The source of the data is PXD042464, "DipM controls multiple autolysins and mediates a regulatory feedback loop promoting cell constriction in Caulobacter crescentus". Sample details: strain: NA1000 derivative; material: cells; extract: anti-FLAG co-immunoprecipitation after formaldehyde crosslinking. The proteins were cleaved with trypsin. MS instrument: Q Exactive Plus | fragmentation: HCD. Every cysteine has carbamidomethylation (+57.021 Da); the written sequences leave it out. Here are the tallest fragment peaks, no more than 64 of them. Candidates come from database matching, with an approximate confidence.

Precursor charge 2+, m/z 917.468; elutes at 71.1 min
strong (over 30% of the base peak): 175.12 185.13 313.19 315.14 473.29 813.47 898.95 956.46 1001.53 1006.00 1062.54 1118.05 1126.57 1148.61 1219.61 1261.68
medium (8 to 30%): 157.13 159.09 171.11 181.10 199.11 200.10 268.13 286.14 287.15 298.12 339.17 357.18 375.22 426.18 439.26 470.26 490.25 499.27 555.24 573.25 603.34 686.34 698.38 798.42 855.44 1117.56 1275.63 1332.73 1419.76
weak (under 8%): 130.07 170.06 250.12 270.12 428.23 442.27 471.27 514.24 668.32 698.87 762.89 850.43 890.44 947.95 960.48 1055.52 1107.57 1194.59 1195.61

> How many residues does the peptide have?
It has 17 residues.

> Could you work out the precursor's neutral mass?
First m/z − 1.00728, then × 2: 1832.921 Da.

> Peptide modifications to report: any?
Negative.

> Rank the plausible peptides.
TDPTSAIFGMPILDVEK, 99%

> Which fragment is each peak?
a3+: 286.14
internal PTSA: 357.18
y3+: 375.22
internal PILD: 439.26
internal PTSAI: 470.26
y4+: 490.25
b6-H2O+: 555.24
b6+: 573.25
y5+: 603.34
b7-H2O+: 668.32
b7+: 686.34
y7+: 813.47
b9+: 890.44
y9+: 1001.53
y10+: 1148.61
y11+: 1261.68
y12+: 1332.73
y13+: 1419.76

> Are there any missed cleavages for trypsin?
No missed sites.

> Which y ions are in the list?
y3, y4, y5, y7, y9, y10, y11, y12 and y13.

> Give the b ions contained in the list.
b6, b7 and b9.